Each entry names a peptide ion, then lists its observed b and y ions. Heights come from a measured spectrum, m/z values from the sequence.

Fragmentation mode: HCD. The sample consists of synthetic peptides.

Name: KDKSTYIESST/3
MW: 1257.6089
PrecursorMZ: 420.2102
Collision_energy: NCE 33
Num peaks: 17
120.066 100 y1
207.098 7 y2
244.129 9 b2
280.656 1 b5++
362.187 5 b6++
372.224 5 b3
418.729 6 b7++
459.256 3 b4
483.251 4 b8++
508.251 1 y9++
526.767 2 b9++
560.304 4 b5
570.283 2 b10++
699.320 1 y6
723.367 15 b6
836.451 6 b7
965.494 2 b8

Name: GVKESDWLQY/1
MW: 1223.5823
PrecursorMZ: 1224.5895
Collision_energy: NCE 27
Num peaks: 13
285.192 5 b3
310.140 11 y2
414.235 18 b4
423.224 3 y3
501.267 13 b5
609.303 6 y4
616.294 55 b6
802.373 55 b7
811.362 2 y6
915.457 100 b8
940.405 3 y7
1043.516 78 b9
1068.500 28 y8

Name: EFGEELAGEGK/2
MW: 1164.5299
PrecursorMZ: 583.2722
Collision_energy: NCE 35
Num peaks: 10
147.113 96 y1
204.134 80 y2
277.118 25 b2
333.177 17 y3
390.198 88 y4
461.235 100 y5
574.320 79 y6
703.362 71 y7
832.405 26 y8
889.426 82 y9

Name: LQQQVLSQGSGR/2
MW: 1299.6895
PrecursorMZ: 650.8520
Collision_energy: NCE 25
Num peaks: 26
175.119 3 y1
232.140 10 y2
242.150 84 b2
319.172 6 y3
352.688 1 y7++
370.208 29 b3
376.194 32 y4
402.222 1 y8++
466.251 1 y9++
498.267 22 b4
504.252 22 y5
530.281 47 y10++
591.284 89 y6
594.310 17 y11++
597.336 37 b5
704.369 100 y7
710.420 17 b6
797.452 3 b7
803.437 46 y8
925.510 4 b8
931.496 41 y9
982.532 1 b9
1059.554 73 y10
1069.564 1 b10
1126.585 1 b11
1187.613 1 y11

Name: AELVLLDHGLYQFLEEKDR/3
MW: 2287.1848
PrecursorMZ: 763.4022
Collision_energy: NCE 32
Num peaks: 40
175.119 29 y1
201.087 99 b2
290.146 7 y2
314.171 84 b3
338.667 2 y5++
395.209 8 y6++
413.239 25 b4
418.241 15 y3
468.743 7 y7++
526.324 8 b5
532.772 3 y8++
547.283 24 y4
612.835 1 b11++
614.304 6 y9++
639.408 2 b6
670.846 1 y10++
676.326 47 y5
699.357 17 y11++
767.886 65 y12++
789.410 39 y6
825.400 36 y13++
881.942 51 y14++
891.493 3 b8
936.479 44 y7
938.484 100 y15++
948.515 6 b9
988.018 47 y16++
1044.560 34 y17++
1057.544 1 b18++
1061.599 15 b10
1064.537 19 y8
1109.081 2 y18++
1224.662 9 b11
1227.600 26 y9
1340.684 7 y10
1352.721 10 b12
1397.706 26 y11
1499.789 2 b13
1534.765 4 y12
1649.792 5 y13

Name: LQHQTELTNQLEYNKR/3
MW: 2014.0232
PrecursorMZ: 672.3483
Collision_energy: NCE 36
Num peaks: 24
175.119 30 y1
242.150 12 b2
303.214 4 y2
355.185 4 y5++
369.182 7 b6++
379.209 18 b3
411.727 11 y6++
417.257 13 y3
507.267 11 b4
532.778 3 y8++
533.270 4 b9++
580.320 58 y4
608.315 4 b5
709.363 100 y5
737.358 33 b6
822.447 79 y6
850.442 17 b7
887.448 11 y14++
950.505 20 y7
951.489 16 b8
1064.548 27 y8
1065.532 15 b9
1165.596 15 y9
1508.770 4 y12

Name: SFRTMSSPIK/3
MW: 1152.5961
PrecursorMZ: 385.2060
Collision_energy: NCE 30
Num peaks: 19
147.113 79 y1
179.128 24 y3++
196.108 4 b3++
222.644 2 y4++
235.108 6 b2
246.632 8 b4++
260.197 30 y2
357.250 100 y3
391.209 27 b3
444.282 31 y4
460.255 40 y8++
492.257 50 b4
531.314 60 y5
533.789 43 y9++
623.297 25 b5
662.354 8 y6
710.329 45 b6
763.402 3 y7
797.361 11 b7

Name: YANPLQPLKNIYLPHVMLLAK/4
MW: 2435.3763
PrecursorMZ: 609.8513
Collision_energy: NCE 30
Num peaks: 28
147.113 18 y1
218.150 14 y2
235.108 76 b2
331.234 3 y3
349.151 23 b3
406.247 15 y7++
444.318 4 y4
454.773 71 y8++
511.315 8 y9++
575.359 12 y5
584.020 13 y15+++
588.326 3 b15+++
592.847 9 y10++
664.401 8 y17+++
674.427 18 y6
696.752 74 y18+++
734.766 28 y19+++
758.445 13 y20+++
764.930 3 b13++
770.458 15 y13++
811.486 12 y7
875.526 68 y15++
908.539 100 y8
939.555 13 y16++
1021.623 19 y9
1044.624 4 y18++
1184.686 14 y10
1411.813 3 y12

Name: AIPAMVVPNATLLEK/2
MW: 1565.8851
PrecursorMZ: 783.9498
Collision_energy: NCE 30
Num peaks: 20
147.113 6 y1
185.128 5 b2
276.155 1 y2
282.181 1 b3
353.218 1 b4
389.239 1 y3
484.259 3 b5
502.324 2 y4
583.327 7 b6
603.371 3 y5
674.408 3 y6
682.396 1 b7
691.889 25 y13++
788.451 1 y7
885.504 100 y8
984.572 35 y9
1083.641 19 y10
1214.681 14 y11
1285.718 6 y12
1382.771 7 y13